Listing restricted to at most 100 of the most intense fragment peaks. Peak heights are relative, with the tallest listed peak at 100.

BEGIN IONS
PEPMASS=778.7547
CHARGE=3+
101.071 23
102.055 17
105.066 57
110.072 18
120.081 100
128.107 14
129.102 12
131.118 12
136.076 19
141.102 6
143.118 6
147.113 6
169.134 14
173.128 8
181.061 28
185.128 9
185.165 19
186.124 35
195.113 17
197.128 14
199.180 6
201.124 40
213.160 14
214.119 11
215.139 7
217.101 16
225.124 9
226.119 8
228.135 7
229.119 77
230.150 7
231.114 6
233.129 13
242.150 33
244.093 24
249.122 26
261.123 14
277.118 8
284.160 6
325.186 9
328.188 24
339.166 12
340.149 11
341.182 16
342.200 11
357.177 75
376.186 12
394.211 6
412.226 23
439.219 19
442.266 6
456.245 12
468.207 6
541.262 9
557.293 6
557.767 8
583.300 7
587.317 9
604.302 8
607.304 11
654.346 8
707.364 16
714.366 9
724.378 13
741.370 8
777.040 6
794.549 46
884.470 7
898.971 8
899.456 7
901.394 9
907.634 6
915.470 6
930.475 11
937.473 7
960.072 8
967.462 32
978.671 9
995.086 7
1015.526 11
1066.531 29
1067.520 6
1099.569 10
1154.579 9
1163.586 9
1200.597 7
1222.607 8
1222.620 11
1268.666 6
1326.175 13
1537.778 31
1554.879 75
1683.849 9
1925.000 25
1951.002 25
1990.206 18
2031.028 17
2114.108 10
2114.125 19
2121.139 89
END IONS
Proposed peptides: no peptide assigned
Measured neutral mass: 2333.242 Da

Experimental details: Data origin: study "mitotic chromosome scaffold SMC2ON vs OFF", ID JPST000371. Species: Gallus gallus. Sample details: material: mitotic chromosome scaffold; silac mix: SMC2 on versus SMC2 off. The enzyme used for digestion was trypsin. Measured on LTQ Orbitrap Velos.